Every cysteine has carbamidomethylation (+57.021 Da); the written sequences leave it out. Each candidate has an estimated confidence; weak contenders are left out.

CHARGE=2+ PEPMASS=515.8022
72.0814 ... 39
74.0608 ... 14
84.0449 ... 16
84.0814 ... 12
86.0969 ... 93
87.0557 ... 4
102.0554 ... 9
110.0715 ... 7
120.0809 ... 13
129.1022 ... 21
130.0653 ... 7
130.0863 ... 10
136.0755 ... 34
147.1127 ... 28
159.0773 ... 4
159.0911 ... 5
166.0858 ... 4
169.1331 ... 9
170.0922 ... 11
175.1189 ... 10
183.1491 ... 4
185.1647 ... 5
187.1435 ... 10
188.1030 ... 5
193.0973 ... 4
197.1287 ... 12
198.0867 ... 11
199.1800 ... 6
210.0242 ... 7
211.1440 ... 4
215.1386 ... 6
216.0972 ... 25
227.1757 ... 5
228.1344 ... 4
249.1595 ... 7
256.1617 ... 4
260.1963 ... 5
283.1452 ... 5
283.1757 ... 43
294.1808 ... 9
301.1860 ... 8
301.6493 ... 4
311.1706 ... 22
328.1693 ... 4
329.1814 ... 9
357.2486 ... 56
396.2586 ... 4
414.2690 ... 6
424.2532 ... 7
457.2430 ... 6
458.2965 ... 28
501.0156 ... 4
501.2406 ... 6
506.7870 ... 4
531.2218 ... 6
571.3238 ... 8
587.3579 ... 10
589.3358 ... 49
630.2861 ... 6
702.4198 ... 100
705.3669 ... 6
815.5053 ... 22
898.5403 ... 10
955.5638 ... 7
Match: GGTLLMTPLK
ID confidence: 99%
Monoisotopic mass: 1029.5893 Da | Error: +0.6 ppm | Intensity explained: 66% | Bonds covered: 7 of 9 | Precursor neutral mass: 1029.590 Da | Order taken from the database: G1-T3
Peak labels:
702.42  y6+
86.10  imm. L/I
357.25  y3+
589.34  y5+
147.11  y1+
458.30  y4+
216.10  b3+
815.51  y7+
311.17  b4-H2O+
129.10  y1-H2O+
74.06  imm. T
84.08  imm. K-NH3
197.13  internal-TL-H2O
198.09  b3-H2O+
187.14  internal-TL-CO
898.54  y8-H2O+
130.09  y1-NH3+
329.18  b4+
301.19  a4+
571.32  y5-H2O+
424.25  b5-H2O+
955.56  y9-H2O+
199.18  internal-LL-CO
215.14  internal-TL
260.20  y2+
227.18  internal-LL
188.10  a3+
183.15  internal-PL-CO
87.06  a2+
159.08  internal-GT
211.14  internal-PL

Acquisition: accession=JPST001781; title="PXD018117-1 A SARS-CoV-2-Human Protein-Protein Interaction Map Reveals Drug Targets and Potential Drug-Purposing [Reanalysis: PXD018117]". The sample was digested using trypsin. The instrument was Q Exactive Plus.